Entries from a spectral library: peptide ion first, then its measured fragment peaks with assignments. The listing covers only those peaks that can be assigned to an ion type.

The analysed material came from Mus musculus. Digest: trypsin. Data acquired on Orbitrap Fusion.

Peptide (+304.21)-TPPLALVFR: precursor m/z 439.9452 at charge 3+
Masse 120.08 Int. 6 = imm F
Masse 157.13 Int. 5 = LA-28 internal
Masse 158.09 Int. 4 = y1-17
Masse 175.12 Int. 16 = y1
Masse 183.15 Int. 3 = PL-28 internal
Masse 185.13 Int. 10 = LA internal
Masse 185.17 Int. 3 = LV-28 internal
Masse 211.14 Int. 2 = PL internal
Masse 213.16 Int. 3 = LV internal
Masse 219.15 Int. 4 = VF-28 internal
Masse 247.15 Int. 2 = VF internal
Masse 282.18 Int. 4 = PLA internal
Masse 284.20 Int. 4 = ALV internal
Masse 298.21 Int. 2 = LAL internal
Masse 305.16 Int. 11 = y2-17
Masse 305.22 Int. 7 = tag ion
Masse 322.19 Int. 9 = y2
Masse 378.27 Int. 7 = a1
Masse 404.23 Int. 4 = y3-17
Masse 406.26 Int. 100 = b1
Masse 421.26 Int. 11 = y3
Masse 534.34 Int. 11 = y4
Masse 605.38 Int. 22 = y5
Masse 713.45 Int. 4 = b4
Masse 718.46 Int. 10 = y6
Masse 815.52 Int. 5 = y7
Confidence: firm

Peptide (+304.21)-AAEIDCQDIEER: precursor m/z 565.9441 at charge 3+
Masse 175.12 Int. 23 = y1
Masse 191.05 Int. 6 = DC-28 internal
Masse 201.12 Int. 11 = ID-28 internal
Masse 219.04 Int. 7 = DC internal
Masse 229.12 Int. 15 = ID internal
Masse 244.09 Int. 5 = QD internal
Masse 287.14 Int. 4 = y2-17
Masse 304.16 Int. 27 = y2
Masse 305.22 Int. 8 = tag ion
Masse 347.10 Int. 5 = DCQ internal
Masse 348.26 Int. 6 = a1
Masse 376.25 Int. 36 = b1
Masse 433.21 Int. 10 = y3
Masse 447.29 Int. 52 = b2
Masse 462.13 Int. 5 = DCQD internal
Masse 546.29 Int. 27 = y4
Masse 548.34 Int. 14 = a3
Masse 576.33 Int. 100 = b3
Masse 661.32 Int. 39 = y5
Masse 689.42 Int. 11 = b4
Masse 772.35 Int. 13 = y6-17
Masse 789.37 Int. 8 = y6
Masse 804.44 Int. 8 = b5
Masse 892.39 Int. 17 = y7
Masse 989.39 Int. 5 = y8-18
Masse 1007.41 Int. 23 = y8
Confidence: firm